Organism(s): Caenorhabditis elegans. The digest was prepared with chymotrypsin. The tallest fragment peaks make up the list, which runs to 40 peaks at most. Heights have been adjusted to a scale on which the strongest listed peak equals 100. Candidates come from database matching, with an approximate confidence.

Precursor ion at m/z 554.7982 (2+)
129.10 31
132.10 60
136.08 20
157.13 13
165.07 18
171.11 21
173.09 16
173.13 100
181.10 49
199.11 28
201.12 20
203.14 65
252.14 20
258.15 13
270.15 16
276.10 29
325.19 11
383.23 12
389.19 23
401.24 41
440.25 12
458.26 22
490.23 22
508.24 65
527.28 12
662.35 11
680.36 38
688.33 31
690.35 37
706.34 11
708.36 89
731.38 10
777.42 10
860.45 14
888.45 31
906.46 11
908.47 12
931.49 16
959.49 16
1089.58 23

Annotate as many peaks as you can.
132.10 is y1, 203.14 is y2, 401.24 is y4, 908.47 is y8, 201.12 is b2, 458.26 is b4, 708.36 is b6, 906.46 is b8, 383.23 is y4-H2O, 440.25 is b4-H2O, 527.28 is b5-H2O, 690.35 is b6-H2O, 888.45 is b8-H2O, 959.49 is b9-H2O, 173.13 is a2, 680.36 is a6, 171.11 is internal-PT-CO, 173.09 is internal-TA, 181.10 is internal-PT-H2O, 199.11 is internal-PT, 252.14 is internal-PTA-H2O, 258.15 is internal-KE, 270.15 is internal-PTA, 508.24 is internal-KESY, 136.08 is imm. Y

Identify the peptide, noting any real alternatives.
{"SIKESYPTAL": "99%"}

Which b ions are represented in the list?
b2, b4, b6 and b8.

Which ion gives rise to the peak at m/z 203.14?
m/z 203.14 is identified as y2, representing the last 2 residues (AL), charge 1+.